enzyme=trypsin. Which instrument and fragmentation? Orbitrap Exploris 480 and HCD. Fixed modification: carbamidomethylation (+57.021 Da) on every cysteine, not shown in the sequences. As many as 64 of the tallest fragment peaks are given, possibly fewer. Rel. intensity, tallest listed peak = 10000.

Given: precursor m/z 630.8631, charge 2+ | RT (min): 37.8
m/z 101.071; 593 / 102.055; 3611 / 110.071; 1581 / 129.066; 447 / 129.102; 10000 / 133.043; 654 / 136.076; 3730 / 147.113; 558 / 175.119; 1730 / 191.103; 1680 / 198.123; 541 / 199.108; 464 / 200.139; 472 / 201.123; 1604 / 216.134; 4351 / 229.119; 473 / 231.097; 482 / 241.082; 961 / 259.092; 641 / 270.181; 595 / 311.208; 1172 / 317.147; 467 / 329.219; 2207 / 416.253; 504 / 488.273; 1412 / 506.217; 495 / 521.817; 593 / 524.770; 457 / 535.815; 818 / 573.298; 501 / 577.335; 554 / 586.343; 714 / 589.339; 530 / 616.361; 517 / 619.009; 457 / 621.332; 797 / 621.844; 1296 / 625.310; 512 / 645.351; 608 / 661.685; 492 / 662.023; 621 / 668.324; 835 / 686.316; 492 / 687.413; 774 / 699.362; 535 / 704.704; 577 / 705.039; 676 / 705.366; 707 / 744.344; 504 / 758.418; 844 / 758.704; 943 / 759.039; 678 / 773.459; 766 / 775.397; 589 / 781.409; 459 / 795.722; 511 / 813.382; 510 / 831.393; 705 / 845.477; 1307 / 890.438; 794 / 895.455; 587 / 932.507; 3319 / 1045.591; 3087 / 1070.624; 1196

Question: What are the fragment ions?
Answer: 191.103 y2, 488.273 y5, 616.361 y6, 687.413 y7, 845.477 y9, 932.507 y10, 1045.591 y11, 216.134 b2, 329.219 b3, 416.253 b4, 645.351 b7, 773.459 b8, 1070.624 b11, 535.815 b11^2+, 586.343 b12^2+, 198.123 b2-H2O, 199.108 b2-NH3, 311.208 b3-H2O, 577.335 b12-H2O^2+, 317.147 internal SSAA

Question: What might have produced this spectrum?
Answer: SKLSSAAKPTVTA
Confidence in the match: 99%

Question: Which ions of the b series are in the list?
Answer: b2, b3, b4, b7, b8, b11 and b12.

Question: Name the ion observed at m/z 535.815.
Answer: m/z 535.815 is b11^2+: the first 11 residues (SKLSSAAKPTV), charge 2+.

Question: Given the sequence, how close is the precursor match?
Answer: The theoretical m/z is 630.8615, which gives an error of +2.5 ppm.